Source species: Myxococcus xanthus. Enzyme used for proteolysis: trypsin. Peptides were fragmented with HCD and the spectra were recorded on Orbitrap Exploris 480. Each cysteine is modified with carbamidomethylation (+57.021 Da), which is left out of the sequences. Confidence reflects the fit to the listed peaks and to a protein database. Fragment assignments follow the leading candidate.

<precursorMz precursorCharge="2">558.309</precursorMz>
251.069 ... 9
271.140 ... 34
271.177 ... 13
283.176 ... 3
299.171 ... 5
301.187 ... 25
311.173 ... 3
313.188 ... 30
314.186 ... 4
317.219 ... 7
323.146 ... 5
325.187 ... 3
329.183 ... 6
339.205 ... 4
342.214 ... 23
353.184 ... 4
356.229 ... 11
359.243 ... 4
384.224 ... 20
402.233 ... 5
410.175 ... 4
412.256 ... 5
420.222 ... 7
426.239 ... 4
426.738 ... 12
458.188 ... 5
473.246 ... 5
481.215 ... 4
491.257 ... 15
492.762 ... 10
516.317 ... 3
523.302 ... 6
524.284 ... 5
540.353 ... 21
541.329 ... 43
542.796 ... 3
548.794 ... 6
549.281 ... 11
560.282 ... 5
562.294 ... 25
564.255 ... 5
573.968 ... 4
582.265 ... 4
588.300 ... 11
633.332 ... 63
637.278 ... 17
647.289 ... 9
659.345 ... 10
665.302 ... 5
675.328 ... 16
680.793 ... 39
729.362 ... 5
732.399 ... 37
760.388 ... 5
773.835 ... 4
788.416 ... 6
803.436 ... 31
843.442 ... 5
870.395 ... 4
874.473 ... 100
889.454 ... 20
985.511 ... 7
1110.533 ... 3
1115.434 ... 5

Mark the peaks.
420.222  y4
491.257  y5 +A
562.294  y6 +A
633.332  y7 +A
732.399  y8 +V
803.436  y9 +A
874.473  y10 +A
313.188  b3 +LQA
384.224  b4 +A
473.246  y5-H2O
985.511  y11-NH3
492.762  y11-H2O++
356.229  a4
271.140  internal QAA

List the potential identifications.
LQAAVAAASTGR
Estimated confidence: secure, 99%
Other contenders: n/a
Another precursor seems to contribute: LNTLSPAEGSK [z=2] - b3 329.183, y6 588.300, y7 675.328, y8 788.416